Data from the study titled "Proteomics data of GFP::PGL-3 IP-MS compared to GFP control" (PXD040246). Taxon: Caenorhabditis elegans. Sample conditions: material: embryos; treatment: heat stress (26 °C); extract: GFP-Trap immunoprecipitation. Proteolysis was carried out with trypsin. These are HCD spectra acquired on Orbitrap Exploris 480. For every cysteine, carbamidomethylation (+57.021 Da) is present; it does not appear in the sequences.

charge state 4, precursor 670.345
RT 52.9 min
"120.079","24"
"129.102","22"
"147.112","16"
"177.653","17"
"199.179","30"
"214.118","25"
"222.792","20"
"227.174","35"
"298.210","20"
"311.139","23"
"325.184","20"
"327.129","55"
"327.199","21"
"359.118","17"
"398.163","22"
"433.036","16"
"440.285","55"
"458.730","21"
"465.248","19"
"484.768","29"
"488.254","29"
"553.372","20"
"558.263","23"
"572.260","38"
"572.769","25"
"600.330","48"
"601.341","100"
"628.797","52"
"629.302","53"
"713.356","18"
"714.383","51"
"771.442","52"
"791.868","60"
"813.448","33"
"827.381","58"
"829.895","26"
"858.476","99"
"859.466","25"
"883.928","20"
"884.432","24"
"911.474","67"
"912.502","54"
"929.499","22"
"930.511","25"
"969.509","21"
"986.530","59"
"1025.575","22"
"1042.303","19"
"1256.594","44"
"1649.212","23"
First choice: DHRYPPETFLPNDALVVNPLNEK 90%
Modified residues: none | Calculated monoisotopic mass: 2677.3500 Da | Share of listed intensity explained: 40% | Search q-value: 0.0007
Fragment ions: [(120.079, "imm F"), (129.102, "y1-H2O"), (147.112, "y1"), (325.184, "LPN internal"), (327.129, "PND internal"), (398.163, "PNDA internal"), (572.260, "b4"), (600.330, "y5"), (628.797, "b10 2+"), (629.302, "b10 2+ 13C"), (714.383, "y6"), (791.868, "b13 2+"), (813.448, "y7"), (827.381, "b14 2+"), (883.928, "b15 2+"), (884.432, "b15 2+ 13C"), (912.502, "y8"), (1256.594, "b10")]